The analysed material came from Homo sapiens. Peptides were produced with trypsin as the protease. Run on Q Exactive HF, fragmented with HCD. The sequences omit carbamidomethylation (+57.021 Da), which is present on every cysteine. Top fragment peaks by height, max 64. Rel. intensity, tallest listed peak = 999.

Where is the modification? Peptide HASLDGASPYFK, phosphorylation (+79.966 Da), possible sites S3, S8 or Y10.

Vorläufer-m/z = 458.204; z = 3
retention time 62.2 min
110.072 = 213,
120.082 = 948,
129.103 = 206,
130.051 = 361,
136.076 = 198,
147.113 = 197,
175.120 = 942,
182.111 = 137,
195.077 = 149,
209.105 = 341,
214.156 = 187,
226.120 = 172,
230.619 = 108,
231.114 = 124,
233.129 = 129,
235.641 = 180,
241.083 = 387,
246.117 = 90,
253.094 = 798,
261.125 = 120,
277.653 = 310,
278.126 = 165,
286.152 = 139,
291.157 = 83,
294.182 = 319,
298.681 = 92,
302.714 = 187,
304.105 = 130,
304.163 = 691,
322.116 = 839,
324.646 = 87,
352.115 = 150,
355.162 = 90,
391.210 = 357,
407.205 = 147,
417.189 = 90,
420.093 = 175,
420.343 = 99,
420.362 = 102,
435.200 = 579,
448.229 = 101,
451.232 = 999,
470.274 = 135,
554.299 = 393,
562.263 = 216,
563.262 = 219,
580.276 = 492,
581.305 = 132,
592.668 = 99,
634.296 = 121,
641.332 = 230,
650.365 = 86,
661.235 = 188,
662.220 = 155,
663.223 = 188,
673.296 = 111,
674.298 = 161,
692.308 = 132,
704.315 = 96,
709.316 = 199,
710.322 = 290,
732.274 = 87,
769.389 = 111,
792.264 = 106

Fits S3, not S8: y5 at 641.332, b6 at 661.235 and y7 at 769.389. The assignment to S3 agrees with y4^2+ at 277.653, y4 at 554.299 and y5 at 641.332, while the assignment to Y10 does not. The modification sits at S3, so the peptide is HAS(ph)LDGASPYFK.

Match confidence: high
Fragment ions:
  110.072 immonium H
  120.082 immonium F
  129.103 y1-18
  136.076 immonium Y
  147.113 y1
  209.105 b2
  277.653 y4^2+
  278.126 b3-98
  294.182 y2
  322.116 b6-18^2+
  391.210 b4-98
  554.299 y4
  563.262 b6-98
  634.296 b7-98
  641.332 y5
  661.235 b6
  732.274 b7
  769.389 y7